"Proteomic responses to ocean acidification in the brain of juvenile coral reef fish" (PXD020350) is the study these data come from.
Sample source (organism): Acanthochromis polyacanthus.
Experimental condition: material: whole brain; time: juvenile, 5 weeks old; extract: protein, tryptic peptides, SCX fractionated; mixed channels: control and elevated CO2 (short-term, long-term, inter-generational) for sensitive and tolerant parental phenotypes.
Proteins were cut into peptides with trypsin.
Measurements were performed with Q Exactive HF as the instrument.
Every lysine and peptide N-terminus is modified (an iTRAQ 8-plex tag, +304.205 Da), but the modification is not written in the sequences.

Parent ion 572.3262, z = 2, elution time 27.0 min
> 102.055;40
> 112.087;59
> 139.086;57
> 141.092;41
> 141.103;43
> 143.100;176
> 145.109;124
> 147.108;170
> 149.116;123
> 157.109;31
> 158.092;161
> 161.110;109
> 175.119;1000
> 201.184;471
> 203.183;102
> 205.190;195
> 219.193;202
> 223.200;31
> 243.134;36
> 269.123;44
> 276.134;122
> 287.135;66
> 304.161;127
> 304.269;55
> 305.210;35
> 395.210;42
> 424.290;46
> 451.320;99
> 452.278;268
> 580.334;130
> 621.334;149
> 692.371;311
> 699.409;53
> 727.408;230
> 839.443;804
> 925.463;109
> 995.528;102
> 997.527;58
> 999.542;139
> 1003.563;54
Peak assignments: y1 = 175.119 | y2 = 304.161 | y5 = 621.334 | y6 = 692.371 | b1 = 452.278 | b3 = 580.334 | b4 = 727.408 | y1-H2O = 157.109 | y1-NH3 = 158.092 | y2-NH3 = 287.135 | a1 = 424.290 | a4 = 699.409 | internal IE = 243.134 | internal AGF = 276.134 | Imm-E = 102.055 | Imm-R-NH3 = 112.087 | whole tag = 305.210
Top hit: FAGFIER (near certain)
Modified residues: only the fixed ones
Molecular formula: C47[13C]7H82N13[15N]O13
Calculated mass: 1142.6391 Da
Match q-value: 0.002
Residues whose order the peaks leave open: none